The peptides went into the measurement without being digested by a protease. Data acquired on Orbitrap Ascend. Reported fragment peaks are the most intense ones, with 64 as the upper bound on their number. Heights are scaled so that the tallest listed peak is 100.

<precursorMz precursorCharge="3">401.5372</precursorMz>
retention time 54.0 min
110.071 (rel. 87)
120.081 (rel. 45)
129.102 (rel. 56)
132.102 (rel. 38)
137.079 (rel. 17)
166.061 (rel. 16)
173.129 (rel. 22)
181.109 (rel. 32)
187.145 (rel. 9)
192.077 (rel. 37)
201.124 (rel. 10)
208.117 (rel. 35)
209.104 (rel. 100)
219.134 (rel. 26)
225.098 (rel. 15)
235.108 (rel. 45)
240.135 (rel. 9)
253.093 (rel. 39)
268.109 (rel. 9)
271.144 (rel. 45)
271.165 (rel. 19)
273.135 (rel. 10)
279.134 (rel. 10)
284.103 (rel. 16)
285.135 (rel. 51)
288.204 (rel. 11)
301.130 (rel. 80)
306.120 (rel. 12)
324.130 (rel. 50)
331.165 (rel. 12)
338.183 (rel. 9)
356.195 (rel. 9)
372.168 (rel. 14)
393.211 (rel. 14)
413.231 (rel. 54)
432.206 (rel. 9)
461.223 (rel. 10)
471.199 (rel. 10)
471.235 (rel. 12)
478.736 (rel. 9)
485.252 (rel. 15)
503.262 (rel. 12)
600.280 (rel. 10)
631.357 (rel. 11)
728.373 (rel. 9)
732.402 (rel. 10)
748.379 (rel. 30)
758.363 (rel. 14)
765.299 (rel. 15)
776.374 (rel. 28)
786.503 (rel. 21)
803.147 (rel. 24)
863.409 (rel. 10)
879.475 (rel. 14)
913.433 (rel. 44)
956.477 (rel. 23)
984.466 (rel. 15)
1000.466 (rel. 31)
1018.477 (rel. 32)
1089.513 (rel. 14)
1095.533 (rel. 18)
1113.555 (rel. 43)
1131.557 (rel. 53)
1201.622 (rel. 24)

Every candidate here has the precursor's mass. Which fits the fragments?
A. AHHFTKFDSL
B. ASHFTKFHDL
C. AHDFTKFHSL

C. The counts of b and y ions that match are 5 for A, 4 for B and 12 for C.

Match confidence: 99%
Ions assigned: 110.071 Imm-H; 120.081 Imm-F; 132.102 y1; 181.109 a2; 201.124 y2-18; 209.104 b2; 219.134 y2; 306.120 b3-18; 324.130 b3; 338.183 y3-18; 356.195 y3; 372.168 internal FHS; 413.231 internal KFH; 471.199 b4; 485.252 y4-18; 503.262 y4; 631.357 y5; 732.402 y6; 879.475 y7; 956.477 a8; 984.466 b8; 1113.555 y9-18; 1131.557 y9